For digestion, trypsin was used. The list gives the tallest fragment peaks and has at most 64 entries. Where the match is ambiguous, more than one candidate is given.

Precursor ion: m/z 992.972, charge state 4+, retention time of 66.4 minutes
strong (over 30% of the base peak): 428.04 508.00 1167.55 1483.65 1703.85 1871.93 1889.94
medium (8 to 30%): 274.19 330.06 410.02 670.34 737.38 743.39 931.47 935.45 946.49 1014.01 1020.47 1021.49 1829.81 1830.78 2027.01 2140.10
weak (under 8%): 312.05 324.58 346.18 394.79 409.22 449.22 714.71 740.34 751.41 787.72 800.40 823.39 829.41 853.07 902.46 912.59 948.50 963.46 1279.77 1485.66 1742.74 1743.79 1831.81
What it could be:
1. YRENRPGYPAIAISDVSHLSC(+57.02)VSNDFGYEYVFSR (prob. 90%)
Mods: carbamidomethylation on C21
Chemical formula: C177H258N48O55S
Backbone bonds with an ion: 13 of 33
Precursor neutral mass: 3967.859 Da
Residues whose order the peaks leave open: Y1-E3, N4-I13, S14-D15, V16-S17, C21-V22, S23-D25, E29-V31, F32-R34
Explained peaks: {"y3": 409.22, "y6": 800.40, "y7": 963.46, "y8": 1020.47, "y9": 1167.55, "y12": 1483.65, "y14": 1742.74, "y15": 1829.81, "b3": 449.22, "b13²⁺": 751.41, "b15": 1703.85, "b17": 1889.94, "b18": 2027.01, "b18²⁺": 1014.01, "b19": 2140.10, "b22³⁺": 829.41, "b17-H2O": 1871.93}